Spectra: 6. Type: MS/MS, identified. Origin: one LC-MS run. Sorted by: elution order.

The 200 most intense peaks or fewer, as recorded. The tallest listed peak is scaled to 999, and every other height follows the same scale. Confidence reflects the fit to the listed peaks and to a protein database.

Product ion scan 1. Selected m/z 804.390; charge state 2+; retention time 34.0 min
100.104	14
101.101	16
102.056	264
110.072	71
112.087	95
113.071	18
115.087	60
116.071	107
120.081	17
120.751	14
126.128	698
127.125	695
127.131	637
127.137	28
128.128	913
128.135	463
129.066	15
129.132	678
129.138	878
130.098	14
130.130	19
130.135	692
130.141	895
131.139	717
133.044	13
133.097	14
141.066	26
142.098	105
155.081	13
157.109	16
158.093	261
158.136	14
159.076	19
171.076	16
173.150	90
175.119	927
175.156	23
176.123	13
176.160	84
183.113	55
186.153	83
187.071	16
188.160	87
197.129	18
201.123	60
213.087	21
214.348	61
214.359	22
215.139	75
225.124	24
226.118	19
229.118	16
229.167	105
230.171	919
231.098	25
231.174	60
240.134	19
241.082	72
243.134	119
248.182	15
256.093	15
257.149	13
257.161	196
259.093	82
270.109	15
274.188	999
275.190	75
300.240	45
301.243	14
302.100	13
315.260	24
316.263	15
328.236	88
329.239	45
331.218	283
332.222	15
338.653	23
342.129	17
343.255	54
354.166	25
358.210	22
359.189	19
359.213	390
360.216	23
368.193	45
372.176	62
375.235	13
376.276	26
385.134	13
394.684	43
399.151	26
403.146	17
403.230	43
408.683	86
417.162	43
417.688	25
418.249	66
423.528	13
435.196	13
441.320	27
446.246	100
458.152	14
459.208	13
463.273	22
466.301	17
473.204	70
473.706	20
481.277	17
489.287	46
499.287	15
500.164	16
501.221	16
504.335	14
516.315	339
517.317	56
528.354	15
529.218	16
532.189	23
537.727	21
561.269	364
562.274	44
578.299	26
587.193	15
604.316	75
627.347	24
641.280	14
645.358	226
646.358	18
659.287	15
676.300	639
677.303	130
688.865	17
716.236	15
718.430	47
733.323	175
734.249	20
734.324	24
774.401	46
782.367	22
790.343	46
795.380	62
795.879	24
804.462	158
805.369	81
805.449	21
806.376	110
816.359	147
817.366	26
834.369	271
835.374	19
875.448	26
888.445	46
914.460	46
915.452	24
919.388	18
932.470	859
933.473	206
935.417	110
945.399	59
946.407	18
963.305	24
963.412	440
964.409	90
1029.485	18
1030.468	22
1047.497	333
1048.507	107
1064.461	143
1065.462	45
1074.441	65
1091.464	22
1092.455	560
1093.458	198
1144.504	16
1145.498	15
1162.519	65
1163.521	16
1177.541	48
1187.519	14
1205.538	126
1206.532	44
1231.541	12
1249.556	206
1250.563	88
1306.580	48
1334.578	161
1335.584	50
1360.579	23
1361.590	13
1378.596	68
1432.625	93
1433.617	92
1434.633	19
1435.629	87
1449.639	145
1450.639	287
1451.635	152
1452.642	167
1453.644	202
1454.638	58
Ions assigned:
- 102.056: imm. E
- 112.087: imm. R-NH3
- 126.128: tag reporter
- 127.125: tag reporter
- 127.131: tag reporter
- 127.137: tag reporter
- 128.128: tag reporter
- 128.135: tag reporter
- 129.132: tag reporter
- 129.138: tag reporter
- 130.130: tag reporter
- 130.135: tag reporter
- 130.141: tag reporter
- 131.139: tag reporter
- 141.066: int. GT-H2O
- 157.109: y1-H2O
- 158.093: y1-NH3
- 159.076: int. GT
- 175.119: y1
- 176.123: y1 13C
- 201.123: int. EV-CO
- 213.087: int. TE-H2O
- 215.139: int. EL-CO
- 225.124: int. EL-H2O
- 229.118: int. EV
- 230.171: whole tag
- 231.098: int. TE
- 231.174: whole tag 13C
- 241.082: int. EE-H2O
- 243.134: int. EL
- 257.161: y2-NH3
- 259.093: int. EE
- 274.188: y2
- 275.190: y2 13C
- 331.218: a1
- 332.222: a1 13C
- 354.166: int. EEL-H2O
- 359.213: b1
- 360.216: b1 13C
- 372.176: int. EEL
- 403.146: int. DGTE
- 403.230: y3
- 417.162: int. GTEE
- 418.249: a2
- 446.246: b2
- 499.287: y4-NH3
- 501.221: int. EELE
- 516.315: y4
- 517.317: y4 13C
- 561.269: b3
- 562.274: b3 13C
- 627.347: y5-H2O
- 645.358: y5
- 646.358: y5 13C
- 676.300: b4
- 677.303: b4 13C
- 733.323: b5
- 734.324: b5 13C
- 774.401: y6
- 795.380: prec-H2O²⁺
- 795.879: prec-H2O²⁺ 13C
- 806.376: a6
- 816.359: b6-H2O
- 817.366: b6-H2O 13C
- 834.369: b6
- 835.374: b6 13C
- 875.448: y7
- 914.460: y8-H2O
- 932.470: y8
- 933.473: y8 13C
- 935.417: a7
- 945.399: b7-H2O
- 946.407: b7-H2O 13C
- 963.412: b7
- 964.409: b7 13C
- 1029.485: y9-H2O
- 1030.468: y9-NH3
- 1047.497: y9
- 1048.507: y9 13C
- 1064.461: a8
- 1065.462: a8 13C
- 1074.441: b8-H2O
- 1092.455: b8
- 1093.458: b8 13C
- 1144.504: y10-H2O
- 1145.498: y10-H2O 13C
- 1162.519: y10
- 1163.521: y10 13C
- 1177.541: a9
- 1187.519: b9-H2O
- 1205.538: b9
- 1206.532: b9 13C
- 1231.541: y11-H2O
- 1249.556: y11
- 1250.563: y11 13C
- 1306.580: a10
- 1334.578: b10
- 1335.584: b10 13C
ID: (tmt)-ESDDGTEELEVR, 99%
Modified residues: a TMT 6/10/11-plex tag on the N-terminus
Calculated mass: 1606.7525 Da
Protein match: Gephyrin (Gphn, Q8BUV3)

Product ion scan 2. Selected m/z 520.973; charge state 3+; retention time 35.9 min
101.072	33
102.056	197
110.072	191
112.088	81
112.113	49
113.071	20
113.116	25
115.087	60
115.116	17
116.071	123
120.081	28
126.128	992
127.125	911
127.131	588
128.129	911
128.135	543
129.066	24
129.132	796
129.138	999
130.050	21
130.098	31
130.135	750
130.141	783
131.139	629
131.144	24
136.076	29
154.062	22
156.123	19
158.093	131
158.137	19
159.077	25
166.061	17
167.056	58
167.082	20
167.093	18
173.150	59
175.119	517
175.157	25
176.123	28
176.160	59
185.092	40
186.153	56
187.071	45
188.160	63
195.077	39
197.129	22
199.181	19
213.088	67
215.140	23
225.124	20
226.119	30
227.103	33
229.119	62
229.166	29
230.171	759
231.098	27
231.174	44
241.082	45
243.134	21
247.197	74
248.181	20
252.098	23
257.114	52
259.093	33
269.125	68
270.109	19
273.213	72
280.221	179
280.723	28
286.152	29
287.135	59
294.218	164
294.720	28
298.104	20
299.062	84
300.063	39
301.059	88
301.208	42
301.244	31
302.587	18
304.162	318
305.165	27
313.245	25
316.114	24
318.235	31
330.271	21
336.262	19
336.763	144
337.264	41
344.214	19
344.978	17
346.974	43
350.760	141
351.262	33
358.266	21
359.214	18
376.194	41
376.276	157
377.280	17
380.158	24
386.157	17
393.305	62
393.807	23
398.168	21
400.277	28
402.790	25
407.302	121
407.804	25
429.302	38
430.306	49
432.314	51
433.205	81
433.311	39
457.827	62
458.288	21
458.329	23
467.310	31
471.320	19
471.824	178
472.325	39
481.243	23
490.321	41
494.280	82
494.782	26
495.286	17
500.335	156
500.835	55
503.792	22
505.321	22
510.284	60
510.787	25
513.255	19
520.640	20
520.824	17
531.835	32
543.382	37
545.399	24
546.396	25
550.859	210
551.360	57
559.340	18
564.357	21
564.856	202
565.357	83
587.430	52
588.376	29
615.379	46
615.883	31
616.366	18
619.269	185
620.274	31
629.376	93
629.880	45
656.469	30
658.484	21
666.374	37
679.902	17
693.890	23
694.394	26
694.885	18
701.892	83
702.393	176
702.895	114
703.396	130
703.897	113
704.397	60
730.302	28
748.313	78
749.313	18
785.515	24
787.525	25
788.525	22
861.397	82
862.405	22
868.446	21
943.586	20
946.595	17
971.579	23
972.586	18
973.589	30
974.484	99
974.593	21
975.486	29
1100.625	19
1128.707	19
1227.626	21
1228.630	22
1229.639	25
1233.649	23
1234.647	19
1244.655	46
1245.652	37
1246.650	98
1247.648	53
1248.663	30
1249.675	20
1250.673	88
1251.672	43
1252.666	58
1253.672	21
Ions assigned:
- 102.056: imm. E
- 112.088: imm. R-NH3
- 126.128: tag reporter
- 127.125: tag reporter
- 127.131: tag reporter
- 128.129: tag reporter
- 128.135: tag reporter
- 129.132: tag reporter
- 129.138: tag reporter
- 130.135: tag reporter
- 130.141: tag reporter
- 131.139: tag reporter
- 131.144: tag reporter
- 158.093: y1-NH3
- 175.119: y1
- 176.123: y1 13C
- 230.171: whole tag
- 231.174: whole tag 13C
- 286.152: y2-H2O
- 287.135: y2-NH3
- 294.218: b1²⁺
- 294.720: b1²⁺ 13C
- 298.104: int. EGE-H2O
- 304.162: y2
- 305.165: y2 13C
- 316.114: int. EGE
- 350.760: b2²⁺
- 351.262: b2²⁺ 13C
- 407.302: b3²⁺
- 407.804: b3²⁺ 13C
- 433.205: y3
- 471.824: b4²⁺
- 472.325: b4²⁺ 13C
- 500.335: b5²⁺
- 500.835: b5²⁺ 13C
- 564.856: b6²⁺
- 565.357: b6²⁺ 13C
- 587.430: b1
- 619.269: y5
- 620.274: y5 13C
- 629.376: b7²⁺
- 629.880: b7²⁺ 13C
- 730.302: y6-H2O
- 748.313: y6
- 749.313: y6 13C
- 861.397: y7
- 862.405: y7 13C
- 974.484: y8
- 975.486: y8 13C
- 1128.707: b6
ID: (tmt)-K(tmt)LLEGEEER, 99%
Modified residues: a TMT 6/10/11-plex tag on the N-terminus and a TMT 6/10/11-plex tag on K1
Calculated mass: 1559.8925 Da

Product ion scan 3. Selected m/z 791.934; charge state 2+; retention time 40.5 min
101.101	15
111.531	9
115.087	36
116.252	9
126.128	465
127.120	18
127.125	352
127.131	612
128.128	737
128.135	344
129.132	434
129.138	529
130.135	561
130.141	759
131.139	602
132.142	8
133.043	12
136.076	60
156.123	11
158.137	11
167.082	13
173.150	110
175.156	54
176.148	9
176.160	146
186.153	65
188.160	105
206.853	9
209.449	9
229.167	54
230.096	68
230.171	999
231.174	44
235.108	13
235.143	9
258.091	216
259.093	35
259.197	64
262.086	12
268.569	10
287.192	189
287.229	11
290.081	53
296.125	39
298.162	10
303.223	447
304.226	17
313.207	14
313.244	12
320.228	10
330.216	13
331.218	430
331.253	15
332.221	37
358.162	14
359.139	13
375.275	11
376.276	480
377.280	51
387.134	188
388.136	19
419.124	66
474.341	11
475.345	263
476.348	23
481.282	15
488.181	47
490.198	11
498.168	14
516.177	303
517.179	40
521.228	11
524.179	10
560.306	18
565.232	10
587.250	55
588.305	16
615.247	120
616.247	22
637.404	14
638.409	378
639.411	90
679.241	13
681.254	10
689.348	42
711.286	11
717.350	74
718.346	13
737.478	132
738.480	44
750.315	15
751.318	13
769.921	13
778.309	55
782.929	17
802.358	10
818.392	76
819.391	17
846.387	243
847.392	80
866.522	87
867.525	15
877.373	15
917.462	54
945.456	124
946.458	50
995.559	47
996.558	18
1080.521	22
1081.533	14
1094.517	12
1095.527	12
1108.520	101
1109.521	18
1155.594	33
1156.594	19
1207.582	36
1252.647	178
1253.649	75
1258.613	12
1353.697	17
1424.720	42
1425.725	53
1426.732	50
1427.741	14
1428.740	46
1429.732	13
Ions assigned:
- 126.128: tag reporter
- 127.120: tag reporter
- 127.125: tag reporter
- 127.131: tag reporter
- 128.128: tag reporter
- 128.135: tag reporter
- 129.132: tag reporter
- 129.138: tag reporter
- 130.135: tag reporter
- 130.141: tag reporter
- 131.139: tag reporter
- 132.142: tag reporter 13C
- 133.043: imm. C(cam)
- 136.076: imm. Y
- 230.096: int. PC(cam)-CO
- 230.171: whole tag
- 231.174: whole tag 13C
- 258.091: int. PC(cam)
- 259.093: int. EE
- 262.086: int. C(cam)E-CO
- 290.081: int. C(cam)E
- 303.223: a1
- 304.226: a1 13C
- 331.218: b1
- 332.221: b1 13C
- 358.162: int. EEV
- 376.276: y1
- 377.280: y1 13C
- 387.134: int. PC(cam)E
- 388.136: int. PC(cam)E 13C
- 419.124: int. C(cam)EE
- 475.345: y2
- 476.348: y2 13C
- 516.177: int. PC(cam)EE
- 517.179: int. PC(cam)EE 13C
- 521.228: int. EEVY
- 560.306: a3
- 588.305: b3
- 615.247: int. PC(cam)EEV
- 616.247: int. PC(cam)EEV 13C
- 638.409: y3
- 639.411: y3 13C
- 689.348: a4
- 717.350: b4
- 737.478: y4
- 738.480: y4 13C
- 778.309: int. PC(cam)EEVY
- 782.929: prec-H2O²⁺
- 818.392: a5
- 819.391: a5 13C
- 846.387: b5
- 847.392: b5 13C
- 866.522: y5
- 867.525: y5 13C
- 917.462: a6
- 945.456: b6
- 946.458: b6 13C
- 995.559: y6
- 996.558: y6 13C
- 1080.521: a7
- 1081.533: a7 13C
- 1108.520: b7
- 1109.521: b7 13C
- 1155.594: y7
- 1156.594: y7 13C
- 1207.582: b8
- 1252.647: y8
- 1253.649: y8 13C
ID: (tmt)-TPC(cam)EEVYVK(tmt), 99%
Modified residues: a TMT 6/10/11-plex tag on the N-terminus, carbamidomethylation on C3 and a TMT 6/10/11-plex tag on K9
Calculated mass: 1581.8478 Da
Protein match: Filamin-C (Flnc, Q8VHX6)

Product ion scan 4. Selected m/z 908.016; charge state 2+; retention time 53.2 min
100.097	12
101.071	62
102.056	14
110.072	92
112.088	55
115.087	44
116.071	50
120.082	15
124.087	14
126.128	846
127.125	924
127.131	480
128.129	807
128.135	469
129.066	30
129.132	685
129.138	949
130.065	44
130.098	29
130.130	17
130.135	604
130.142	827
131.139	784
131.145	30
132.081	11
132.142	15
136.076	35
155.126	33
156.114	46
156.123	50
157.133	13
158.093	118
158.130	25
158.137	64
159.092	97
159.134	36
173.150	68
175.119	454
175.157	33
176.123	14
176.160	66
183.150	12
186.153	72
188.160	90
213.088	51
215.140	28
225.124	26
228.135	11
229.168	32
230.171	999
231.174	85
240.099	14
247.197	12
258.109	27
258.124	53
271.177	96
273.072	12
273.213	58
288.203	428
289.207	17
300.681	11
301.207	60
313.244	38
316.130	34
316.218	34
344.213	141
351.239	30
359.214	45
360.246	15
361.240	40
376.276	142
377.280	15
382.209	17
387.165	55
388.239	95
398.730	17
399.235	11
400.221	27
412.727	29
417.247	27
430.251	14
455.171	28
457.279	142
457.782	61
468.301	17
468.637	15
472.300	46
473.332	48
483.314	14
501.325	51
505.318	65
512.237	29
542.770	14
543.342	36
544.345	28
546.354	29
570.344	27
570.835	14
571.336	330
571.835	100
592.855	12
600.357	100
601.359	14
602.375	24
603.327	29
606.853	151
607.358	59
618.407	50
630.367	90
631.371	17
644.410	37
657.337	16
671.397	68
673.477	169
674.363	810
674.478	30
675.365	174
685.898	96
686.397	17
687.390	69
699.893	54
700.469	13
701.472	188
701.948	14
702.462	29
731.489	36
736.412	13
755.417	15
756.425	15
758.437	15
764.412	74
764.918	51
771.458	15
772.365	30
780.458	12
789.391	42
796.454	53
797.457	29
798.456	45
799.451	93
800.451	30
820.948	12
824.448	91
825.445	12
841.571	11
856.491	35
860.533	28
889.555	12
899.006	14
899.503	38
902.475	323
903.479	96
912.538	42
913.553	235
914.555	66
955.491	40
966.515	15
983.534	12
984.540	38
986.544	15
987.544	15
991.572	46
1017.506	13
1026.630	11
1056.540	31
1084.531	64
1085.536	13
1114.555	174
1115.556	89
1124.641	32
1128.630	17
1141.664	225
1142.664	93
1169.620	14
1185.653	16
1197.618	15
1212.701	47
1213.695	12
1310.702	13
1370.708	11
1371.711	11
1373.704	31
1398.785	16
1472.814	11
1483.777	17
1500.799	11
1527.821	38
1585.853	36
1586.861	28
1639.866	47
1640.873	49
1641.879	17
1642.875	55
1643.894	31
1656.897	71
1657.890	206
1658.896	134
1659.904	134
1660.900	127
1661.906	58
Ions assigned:
- 102.056: imm. E
- 110.072: imm. H
- 126.128: tag reporter
- 127.125: tag reporter
- 127.131: tag reporter
- 128.129: tag reporter
- 128.135: tag reporter
- 129.132: tag reporter
- 129.138: tag reporter
- 130.130: tag reporter
- 130.135: tag reporter
- 130.142: tag reporter
- 131.139: tag reporter
- 131.145: tag reporter
- 132.142: tag reporter 13C
- 230.171: whole tag
- 231.174: whole tag 13C
- 273.213: a1
- 301.207: b1
- 360.246: a2
- 376.276: y1
- 377.280: y1 13C
- 388.239: b2
- 412.727: b6²⁺
- 473.332: a3
- 483.314: b3-H2O
- 501.325: b3
- 505.318: y2
- 542.770: b8²⁺
- 602.375: a4
- 618.407: y3
- 630.367: b4
- 631.371: b4 13C
- 687.390: b5
- 731.489: y4
- 796.454: a6
- 797.457: a6 13C
- 824.448: b6
- 825.445: b6 13C
- 860.533: y5
- 899.006: prec-H2O²⁺
- 899.503: prec-NH3²⁺
- 955.491: b7
- 991.572: y6
- 1056.540: a8
- 1084.531: b8
- 1085.536: b8 13C
- 1128.630: y7
- 1169.620: a9
- 1185.653: y8
- 1197.618: b9
- 1310.702: b10
ID: (tmt)-ASLEGHMEILEK(tmt), 90%
Modified residues: a TMT 6/10/11-plex tag on the N-terminus and a TMT 6/10/11-plex tag on K12
Calculated mass: 1814.0014 Da
Protein match: Ankyrin repeat domain-containing protein 2 (Ankrd2, Q9WV06)

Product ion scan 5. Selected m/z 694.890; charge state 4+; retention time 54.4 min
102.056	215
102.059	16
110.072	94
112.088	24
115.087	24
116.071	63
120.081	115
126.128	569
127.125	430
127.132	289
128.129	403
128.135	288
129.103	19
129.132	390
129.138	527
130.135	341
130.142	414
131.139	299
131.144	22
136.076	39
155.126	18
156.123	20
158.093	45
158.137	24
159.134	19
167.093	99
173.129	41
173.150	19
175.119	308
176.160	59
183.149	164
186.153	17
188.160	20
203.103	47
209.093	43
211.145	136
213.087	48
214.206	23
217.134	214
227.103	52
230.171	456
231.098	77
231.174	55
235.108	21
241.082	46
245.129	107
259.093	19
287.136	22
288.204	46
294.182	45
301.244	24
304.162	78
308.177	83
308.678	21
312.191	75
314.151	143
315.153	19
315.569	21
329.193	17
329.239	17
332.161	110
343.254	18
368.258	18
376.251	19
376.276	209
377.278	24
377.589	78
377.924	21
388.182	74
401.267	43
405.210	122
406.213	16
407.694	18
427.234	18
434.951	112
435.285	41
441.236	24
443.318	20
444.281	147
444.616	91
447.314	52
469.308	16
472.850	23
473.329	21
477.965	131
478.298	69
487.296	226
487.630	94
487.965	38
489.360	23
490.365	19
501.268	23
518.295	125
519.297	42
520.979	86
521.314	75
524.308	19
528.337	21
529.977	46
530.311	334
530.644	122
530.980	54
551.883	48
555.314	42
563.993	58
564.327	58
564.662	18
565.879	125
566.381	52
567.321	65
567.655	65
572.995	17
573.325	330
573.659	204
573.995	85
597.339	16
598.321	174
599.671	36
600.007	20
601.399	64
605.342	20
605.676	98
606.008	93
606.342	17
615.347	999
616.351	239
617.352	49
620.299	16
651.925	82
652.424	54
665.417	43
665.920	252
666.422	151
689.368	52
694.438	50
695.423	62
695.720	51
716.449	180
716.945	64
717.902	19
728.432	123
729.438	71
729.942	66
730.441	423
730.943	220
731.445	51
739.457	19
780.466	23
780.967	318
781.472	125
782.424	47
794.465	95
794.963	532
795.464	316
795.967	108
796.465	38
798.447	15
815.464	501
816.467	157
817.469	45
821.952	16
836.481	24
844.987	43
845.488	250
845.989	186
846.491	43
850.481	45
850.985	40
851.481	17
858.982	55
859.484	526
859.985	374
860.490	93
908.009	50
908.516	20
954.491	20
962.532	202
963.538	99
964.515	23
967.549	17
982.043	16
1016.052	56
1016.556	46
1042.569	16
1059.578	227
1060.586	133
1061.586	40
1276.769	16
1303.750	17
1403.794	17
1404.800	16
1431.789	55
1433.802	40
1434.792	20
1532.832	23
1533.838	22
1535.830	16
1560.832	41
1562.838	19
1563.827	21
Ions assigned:
- 102.056: imm. E
- 112.088: imm. R-NH3
- 120.081: imm. F
- 126.128: tag reporter
- 127.125: tag reporter
- 127.132: tag reporter
- 128.129: tag reporter
- 128.135: tag reporter
- 129.132: tag reporter
- 129.138: tag reporter
- 130.135: tag reporter
- 130.142: tag reporter
- 131.139: tag reporter
- 131.144: tag reporter
- 158.093: y1-NH3
- 175.119: y1
- 183.149: int. LP-CO
- 203.103: int. TE-CO
- 209.093: int. EP-H2O
- 211.145: int. LP
- 213.087: int. TE-H2O
- 217.134: int. PF-CO
- 227.103: int. EP
- 230.171: whole tag
- 231.098: int. TE
- 231.174: whole tag 13C
- 235.108: int. FS
- 241.082: int. EE-H2O
- 245.129: int. PF
- 259.093: int. EE
- 287.136: y2-NH3
- 294.182: int. PLT-H2O
- 304.162: y2
- 308.177: y5²⁺
- 308.678: y5²⁺ 13C
- 312.191: int. PLT
- 314.151: int. PFS-H2O
- 315.153: int. PFS-H2O 13C
- 315.569: b2³⁺
- 332.161: int. PFS
- 377.589: b4³⁺
- 377.924: b4³⁺ 13C
- 388.182: y3-NH3
- 401.267: b5³⁺
- 405.210: y3
- 406.213: y3 13C
- 441.236: int. PLTE
- 444.281: b6³⁺
- 444.616: b6³⁺ 13C
- 472.850: b2²⁺
- 487.296: b7³⁺
- 487.630: b7³⁺ 13C
- 487.965: b7³⁺ 13C2
- 501.268: y4-NH3
- 518.295: y4
- 519.297: y4 13C
- 530.311: b8³⁺
- 530.644: b8³⁺ 13C
- 530.980: b8³⁺ 13C2
- 565.879: b4²⁺
- 566.381: b4²⁺ 13C
- 573.325: b9³⁺
- 573.659: b9³⁺ 13C
- 573.995: b9³⁺ 13C2
- 597.339: y5-H2O
- 598.321: y5-NH3
- 601.399: b5²⁺
- 605.676: b10³⁺
- 606.008: b10³⁺ 13C
- 606.342: b10³⁺ 13C2
- 615.347: y5
- 616.351: y5 13C
- 617.352: y5 13C2
- 665.920: b6²⁺
- 666.422: b6²⁺ 13C
- 728.432: y6
- 729.438: y6 13C
- 730.441: b7²⁺
- 730.943: b7²⁺ 13C
- 731.445: b7²⁺ 13C2
- 794.963: b8²⁺
- 795.464: b8²⁺ 13C
- 795.967: b8²⁺ 13C2
- 796.465: b8²⁺ 13C3
- 815.464: y7
- 816.467: y7 13C
- 817.469: y7 13C2
- 850.481: b9-H2O²⁺
- 850.985: b9-H2O²⁺ 13C
- 851.481: b9-H2O²⁺ 13C2
- 859.484: b9²⁺
- 859.985: b9²⁺ 13C
- 860.490: b9²⁺ 13C2
- 908.009: b10²⁺
- 908.516: b10²⁺ 13C
- 962.532: y8
- 963.538: y8 13C
- 1016.052: b12-H2O²⁺
- 1016.556: b12-H2O²⁺ 13C
- 1059.578: y9
- 1060.586: y9 13C
- 1061.586: y9 13C2
ID: (tmt)-K(tmt)K(tmt)GEAEEEEPFSLPLTER, 99%
Modified residues: a TMT 6/10/11-plex tag on the N-terminus, a TMT 6/10/11-plex tag on K1 and a TMT 6/10/11-plex tag on K2
Calculated mass: 2775.5263 Da
Protein match: Titin (Ttn, A2ASS6)

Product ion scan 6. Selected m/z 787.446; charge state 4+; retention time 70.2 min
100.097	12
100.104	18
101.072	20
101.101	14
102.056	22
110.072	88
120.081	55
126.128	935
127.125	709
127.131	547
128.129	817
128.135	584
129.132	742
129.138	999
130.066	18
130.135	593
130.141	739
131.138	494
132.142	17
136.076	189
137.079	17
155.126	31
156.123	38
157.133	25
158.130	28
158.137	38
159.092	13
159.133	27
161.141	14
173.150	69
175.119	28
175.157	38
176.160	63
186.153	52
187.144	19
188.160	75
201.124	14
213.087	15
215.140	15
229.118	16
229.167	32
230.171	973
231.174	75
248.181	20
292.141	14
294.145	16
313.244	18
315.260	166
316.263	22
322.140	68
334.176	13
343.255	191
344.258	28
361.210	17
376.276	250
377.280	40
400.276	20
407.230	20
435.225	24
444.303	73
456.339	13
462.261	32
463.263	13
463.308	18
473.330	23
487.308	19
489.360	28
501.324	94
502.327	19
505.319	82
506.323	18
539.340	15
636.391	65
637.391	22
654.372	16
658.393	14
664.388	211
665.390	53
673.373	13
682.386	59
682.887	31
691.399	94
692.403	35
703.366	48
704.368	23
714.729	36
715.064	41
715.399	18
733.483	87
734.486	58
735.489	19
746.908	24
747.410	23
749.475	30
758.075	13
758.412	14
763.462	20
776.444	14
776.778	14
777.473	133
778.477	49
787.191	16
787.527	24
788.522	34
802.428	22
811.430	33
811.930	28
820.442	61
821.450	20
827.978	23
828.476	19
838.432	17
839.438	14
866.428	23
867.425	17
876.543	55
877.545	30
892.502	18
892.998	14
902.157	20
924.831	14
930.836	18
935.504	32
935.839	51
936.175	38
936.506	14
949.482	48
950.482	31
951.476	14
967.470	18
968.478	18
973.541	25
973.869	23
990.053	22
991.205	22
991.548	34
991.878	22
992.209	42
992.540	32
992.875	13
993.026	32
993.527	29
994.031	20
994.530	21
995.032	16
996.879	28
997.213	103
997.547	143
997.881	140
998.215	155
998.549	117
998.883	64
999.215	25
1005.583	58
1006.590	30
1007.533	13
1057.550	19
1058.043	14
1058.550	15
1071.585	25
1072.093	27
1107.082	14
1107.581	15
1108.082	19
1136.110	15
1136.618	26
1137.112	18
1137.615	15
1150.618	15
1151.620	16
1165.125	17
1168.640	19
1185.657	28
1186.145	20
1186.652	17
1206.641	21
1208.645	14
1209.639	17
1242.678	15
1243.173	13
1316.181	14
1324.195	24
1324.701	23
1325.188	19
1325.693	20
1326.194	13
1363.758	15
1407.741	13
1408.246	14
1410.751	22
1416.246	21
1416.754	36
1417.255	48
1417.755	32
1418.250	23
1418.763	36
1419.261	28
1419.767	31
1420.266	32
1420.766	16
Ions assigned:
- 102.056: imm. E
- 126.128: tag reporter
- 127.125: tag reporter
- 127.131: tag reporter
- 128.129: tag reporter
- 128.135: tag reporter
- 129.132: tag reporter
- 129.138: tag reporter
- 130.135: tag reporter
- 130.141: tag reporter
- 131.138: tag reporter
- 132.142: tag reporter 13C
- 136.076: imm. Y
- 137.079: imm. Y 13C
- 159.092: imm. W
- 201.124: int. VE-CO
- 229.118: int. VE
- 230.171: whole tag
- 231.174: whole tag 13C
- 315.260: a1
- 316.263: a1 13C
- 322.140: int. TGY
- 334.176: int. GYI
- 343.255: b1
- 344.258: b1 13C
- 376.276: y1
- 377.280: y1 13C
- 435.225: int. TGYI
- 444.303: b2
- 473.330: a3
- 487.308: y2-H2O
- 501.324: b3
- 502.327: b3 13C
- 505.319: y2
- 506.323: y2 13C
- 636.391: a4
- 637.391: a4 13C
- 664.388: b4
- 665.390: b4 13C
- 673.373: int. K(tmt)EEG
- 682.386: y7²⁺
- 682.887: y7²⁺ 13C
- 691.399: y3
- 692.403: y3 13C
- 714.729: y11³⁺
- 715.064: y11³⁺ 13C
- 715.399: y11³⁺ 13C2
- 746.908: y8²⁺
- 747.410: y8²⁺ 13C
- 749.475: a5
- 763.462: b9²⁺
- 776.444: b14³⁺
- 776.778: b14³⁺ 13C
- 777.473: b5
- 778.477: b5 13C
- 802.428: y4-H2O
- 811.430: y9²⁺
- 811.930: y9²⁺ 13C
- 820.442: y4
- 821.450: y4 13C
- 827.978: b10²⁺
- 828.476: b10²⁺ 13C
- 876.543: b6
- 877.545: b6 13C
- 892.502: b11²⁺
- 892.998: b11²⁺ 13C
- 935.504: y17³⁺
- 935.839: y17³⁺ 13C
- 936.175: y17³⁺ 13C2
- 936.506: y17³⁺ 13C3
- 949.482: y5
- 950.482: y5 13C
- 990.053: y10²⁺
- 1005.583: b7
- 1006.590: b7 13C
- 1071.585: y11²⁺
- 1072.093: y11²⁺ 13C
- 1136.110: y12²⁺
- 1136.618: y12²⁺ 13C
- 1137.112: y12²⁺ 13C2
- 1137.615: y12²⁺ 13C3
- 1168.640: b8
- 1363.758: y7
ID: (tmt)-ITGYIVEYK(tmt)EEGK(tmt)EEWEK(tmt), 99%
Modified residues: a TMT 6/10/11-plex tag on the N-terminus, a TMT 6/10/11-plex tag on K9, a TMT 6/10/11-plex tag on K13 and a TMT 6/10/11-plex tag on K18
Calculated mass: 3145.7359 Da
Protein match: Titin (Ttn, A2ASS6)

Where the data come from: Sample origin: Mus musculus. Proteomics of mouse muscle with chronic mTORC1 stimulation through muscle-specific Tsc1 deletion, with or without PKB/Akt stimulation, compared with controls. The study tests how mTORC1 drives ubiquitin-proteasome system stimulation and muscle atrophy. Sample details: material: skeletal muscle. Digested with trypsin. Spectra from Q Exactive HF.